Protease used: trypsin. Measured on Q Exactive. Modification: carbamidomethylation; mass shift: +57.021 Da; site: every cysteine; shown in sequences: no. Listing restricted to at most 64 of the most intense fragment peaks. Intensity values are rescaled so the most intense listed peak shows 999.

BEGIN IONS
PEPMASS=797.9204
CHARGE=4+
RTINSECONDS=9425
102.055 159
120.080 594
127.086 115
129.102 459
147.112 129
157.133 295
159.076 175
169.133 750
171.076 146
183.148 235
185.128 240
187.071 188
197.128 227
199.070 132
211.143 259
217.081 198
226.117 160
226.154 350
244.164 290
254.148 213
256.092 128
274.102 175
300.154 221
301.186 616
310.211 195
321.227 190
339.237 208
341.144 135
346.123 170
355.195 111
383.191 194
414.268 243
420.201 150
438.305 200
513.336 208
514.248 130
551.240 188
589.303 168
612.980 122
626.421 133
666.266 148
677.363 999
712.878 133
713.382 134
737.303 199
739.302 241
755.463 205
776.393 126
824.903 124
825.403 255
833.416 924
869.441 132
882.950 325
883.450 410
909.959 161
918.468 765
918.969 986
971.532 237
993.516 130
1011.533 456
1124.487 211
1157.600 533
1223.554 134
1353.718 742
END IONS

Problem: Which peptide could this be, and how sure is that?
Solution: KPIVLDDETPKADENVAPVGESEELVLGPK
Confidence in the match: 0.98

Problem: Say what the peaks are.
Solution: 677.363 -> y(13)^2, 918.969 -> b(17)^2 iso1, 833.416 -> b(15)^2, 918.468 -> b(17)^2, 169.133 -> int PV-28, 1353.718 -> y(13), 301.186 -> y(3), 1157.600 -> y(11), 129.102 -> y(1)-18, 1011.533 -> b(9), 883.450 -> b(16)^2 iso1, 226.154 -> b(2), 882.950 -> b(16)^2, 244.164 -> y(2), 211.143 -> b(4)-17^2, 414.268 -> y(4), 971.532 -> y(9), 197.128 -> int PV, 254.148 -> int PVG, 513.336 -> y(5), 339.237 -> b(3), 755.463 -> y(7), 438.305 -> b(4), 217.081 -> int ES, 310.211 -> int PIV, 383.191 -> int PVGE, 321.227 -> b(3)-18, 187.071 -> int AD, 274.102 -> int GES, 159.076 -> int AD-28, 346.123 -> int DET, 909.959 -> b(17)-17^2, 102.055 -> imm. E, 713.382 -> y(14)^2 iso1, 626.421 -> y(6), 712.878 -> y(14)^2, 199.070 -> int ES-18, 993.516 -> b(9)-18, 147.112 -> y(1), 256.092 -> int GES-18, 776.393 -> b(14)^2, 824.903 -> b(15)-17^2
Probable co-eluting peptide: ALDVDPQDTLVVGDTLADMGMGR (3+, m/z 797.05): 185.128 -> b(2), 300.154 -> b(3), 420.201 -> y(4), 514.248 -> b(5), 551.240 -> y(5), 666.266 -> y(6), 737.303 -> y(7)